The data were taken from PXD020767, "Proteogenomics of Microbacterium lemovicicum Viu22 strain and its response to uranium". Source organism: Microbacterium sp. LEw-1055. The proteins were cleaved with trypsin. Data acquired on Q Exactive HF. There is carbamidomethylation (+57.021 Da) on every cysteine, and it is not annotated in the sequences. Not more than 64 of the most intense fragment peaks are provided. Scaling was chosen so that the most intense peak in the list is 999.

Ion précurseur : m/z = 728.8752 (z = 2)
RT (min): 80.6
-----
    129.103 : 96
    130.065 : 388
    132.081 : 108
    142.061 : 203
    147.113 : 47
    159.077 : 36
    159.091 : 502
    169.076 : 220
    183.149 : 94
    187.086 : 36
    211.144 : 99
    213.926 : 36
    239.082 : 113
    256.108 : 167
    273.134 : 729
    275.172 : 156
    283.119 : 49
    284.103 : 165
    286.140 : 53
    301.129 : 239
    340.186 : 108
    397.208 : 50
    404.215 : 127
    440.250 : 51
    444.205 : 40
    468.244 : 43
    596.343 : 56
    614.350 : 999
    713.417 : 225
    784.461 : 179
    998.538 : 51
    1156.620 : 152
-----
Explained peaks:
* 147.11 = y1+ +K
* 275.17 = y3+ +GA
* 404.22 = y4+ +E
* 614.35 = y6+ +PL
* 713.42 = y7+ +V
* 784.46 = y8+ +A
* 998.54 = y10+ +DV
* 1156.62 = y12+ +GT
* 301.13 = b2+ +NW
* 129.10 = y1-H2O+
* 596.34 = y6-H2O+
* 283.12 = b2-H2O+
* 284.10 = b2-NH3+
* 273.13 = a2+
* 159.08 = internal-GT
* 183.15 = internal-PL-CO
* 211.14 = internal-PL
* 286.14 = internal-DVA
* 340.19 = internal-PLE
* 397.21 = internal-PLEG
* 468.24 = internal-PLEGA
* 159.09 = Imm-W
Likeliest peptide: NWGTDVAVPLEGAK
Conf.: 0.99
Other candidates: none
Mods: none
Elemental formula: C65H101N17O21
Calculated monoisotopic mass: 1455.7358 Da
Share of listed intensity explained: 76%
Bonds covered: 8 of 13
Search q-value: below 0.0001